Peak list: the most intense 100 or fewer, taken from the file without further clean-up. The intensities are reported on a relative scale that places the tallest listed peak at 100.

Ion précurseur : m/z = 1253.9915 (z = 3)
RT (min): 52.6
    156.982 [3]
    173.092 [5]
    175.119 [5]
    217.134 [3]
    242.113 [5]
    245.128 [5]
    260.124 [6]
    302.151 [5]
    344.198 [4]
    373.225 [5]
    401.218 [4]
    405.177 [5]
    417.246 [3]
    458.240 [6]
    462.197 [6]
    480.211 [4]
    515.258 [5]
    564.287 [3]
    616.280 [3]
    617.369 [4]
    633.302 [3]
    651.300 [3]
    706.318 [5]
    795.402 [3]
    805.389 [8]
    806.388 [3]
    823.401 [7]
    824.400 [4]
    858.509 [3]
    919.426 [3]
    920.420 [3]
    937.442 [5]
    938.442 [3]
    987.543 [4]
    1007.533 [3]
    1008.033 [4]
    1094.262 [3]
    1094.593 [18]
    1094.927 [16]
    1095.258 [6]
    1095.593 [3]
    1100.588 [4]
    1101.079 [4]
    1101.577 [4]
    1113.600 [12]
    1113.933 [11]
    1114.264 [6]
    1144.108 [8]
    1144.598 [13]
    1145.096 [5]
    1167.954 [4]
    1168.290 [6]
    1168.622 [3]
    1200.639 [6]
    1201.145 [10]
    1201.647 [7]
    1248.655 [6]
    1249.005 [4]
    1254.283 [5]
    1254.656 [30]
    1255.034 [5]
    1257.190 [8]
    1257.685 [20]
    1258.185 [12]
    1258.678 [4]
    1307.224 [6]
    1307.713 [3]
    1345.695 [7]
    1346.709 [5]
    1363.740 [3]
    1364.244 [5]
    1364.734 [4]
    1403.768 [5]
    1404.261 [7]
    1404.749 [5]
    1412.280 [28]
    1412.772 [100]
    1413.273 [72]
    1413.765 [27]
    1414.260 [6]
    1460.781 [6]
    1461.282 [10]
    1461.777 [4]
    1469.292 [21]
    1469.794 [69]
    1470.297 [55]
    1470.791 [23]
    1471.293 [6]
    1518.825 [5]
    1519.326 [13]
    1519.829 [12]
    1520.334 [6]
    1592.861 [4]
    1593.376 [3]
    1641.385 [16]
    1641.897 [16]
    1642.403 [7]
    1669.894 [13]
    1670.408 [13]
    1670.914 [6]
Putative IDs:
1) TASYGPFVNPNVLLSSVNLQNAKTQEELQSLLER, 99%
Modified residues: none | Theoretical neutral mass: 3758.9479 Da | Mass error: +1.3 ppm | Matched intensity: 49% | Bonds covered: 18 of 33 | Source protein: Uncharacterized protein (Amuc_1599, B2ULN2) | Residues: 458-491 | Neutral mass: 3758.953 Da
Interpreted peaks: 175.119 y1, 417.246 y3, 617.369 y5, 858.509 y7, 987.543 y8, 1345.695 y11, 1007.533 y17^2, 1100.588 y19^2, 1144.108 y20^2, 1200.639 y21^2, 1257.190 y22^2, 1363.740 y24^2, 1412.280 y25^2, 1469.292 y26^2, 1518.825 y27^2, 173.092 b2, 260.124 b3, 480.211 b5, 823.401 b8, 937.442 b9, 1403.768 y25-NH3^2, 1460.781 y26-NH3^2, 242.113 b3-H2O, 405.177 b4-H2O, 462.197 b5-H2O, 706.318 b7-H2O, 805.389 b8-H2O, 919.426 b9-H2O, 920.420 b9-NH3, 795.402 a8, 302.151 int(GPF), 344.198 int(PFV), 401.218 int(GPFV), 458.240 int(PFVN), 806.388 b8-H2O+i, 824.400 b8+i, 938.442 b9+i, 1008.033 y17^2+i, 1201.145 y21^2+i, 1201.647 y21^2+2i, 1257.685 y22^2+i, 1258.185 y22^2+2i, 1258.678 y22^2+3i, 1346.709 y11+i, 1364.244 y24^2+i, 1364.734 y24^2+2i, 1404.261 y25-NH3^2+i, 1461.282 y26-NH3^2+i, 1461.777 y26-NH3^2+2i, 1469.794 y26^2+i, 1470.297 y26^2+2i, 1470.791 y26^2+3i, 1519.326 y27^2+i, 1519.829 y27^2+2i, 1520.334 y27^2+3i

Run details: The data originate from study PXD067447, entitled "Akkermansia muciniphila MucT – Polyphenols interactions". The biological source of the sample is Akkermansia muciniphila ATCC BAA-835. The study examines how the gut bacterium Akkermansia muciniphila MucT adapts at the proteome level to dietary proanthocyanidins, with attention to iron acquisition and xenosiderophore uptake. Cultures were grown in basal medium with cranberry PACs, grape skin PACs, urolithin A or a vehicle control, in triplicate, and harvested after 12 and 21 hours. Proteolytic enzyme: trypsin. The fragmentation method was HCD, and the measurements were made on Orbitrap Exploris 480.